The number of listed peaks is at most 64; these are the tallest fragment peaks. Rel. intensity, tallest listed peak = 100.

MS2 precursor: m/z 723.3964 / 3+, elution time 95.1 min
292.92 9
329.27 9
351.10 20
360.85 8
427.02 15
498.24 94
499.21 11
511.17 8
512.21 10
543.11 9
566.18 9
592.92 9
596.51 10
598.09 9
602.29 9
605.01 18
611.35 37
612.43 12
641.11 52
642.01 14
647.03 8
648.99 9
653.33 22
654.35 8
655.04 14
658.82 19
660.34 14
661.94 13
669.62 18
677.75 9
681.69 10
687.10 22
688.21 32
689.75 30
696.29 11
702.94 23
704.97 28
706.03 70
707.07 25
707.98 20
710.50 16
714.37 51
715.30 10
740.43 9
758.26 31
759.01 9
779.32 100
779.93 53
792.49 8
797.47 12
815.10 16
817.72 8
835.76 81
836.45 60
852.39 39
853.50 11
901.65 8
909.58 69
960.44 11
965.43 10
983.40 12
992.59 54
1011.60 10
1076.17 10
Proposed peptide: AIAGAGVLSGYDQLQILFFGK
Assignment confidence: 99%
Elemental formula: C102H158N24O28 | Theoretical neutral mass: 2167.1677 Da | Bonds covered: 12 of 20 | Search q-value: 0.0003 | Measured neutral mass: 2167.167 Da | Residues whose order the peaks leave open: A1-I2, A3-V7, D12-Q13, Q15-I16, F19-G20
Assigned peaks:
351.10 → y3
498.24 → y4
499.21 → y4 isotope
512.21 → a7
602.29 → b13^2
605.01 → y10^2
611.35 → y5
612.43 → y5 isotope
653.33 → b8
654.35 → b8 isotope
658.82 → b14^2
740.43 → b9
758.26 → y13^2
779.32 → b16^2
797.47 → b10
815.10 → y14^2
835.76 → b17^2
852.39 → y7
853.50 → y7 isotope
909.58 → b18^2
960.44 → b11
965.43 → y8
992.59 → y19^2
1011.60 → b20^2

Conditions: Proteolytic enzyme: trypsin. Fragmentation by CID. Low-resolution MS/MS; allow 0.5 m/z on fragment masses.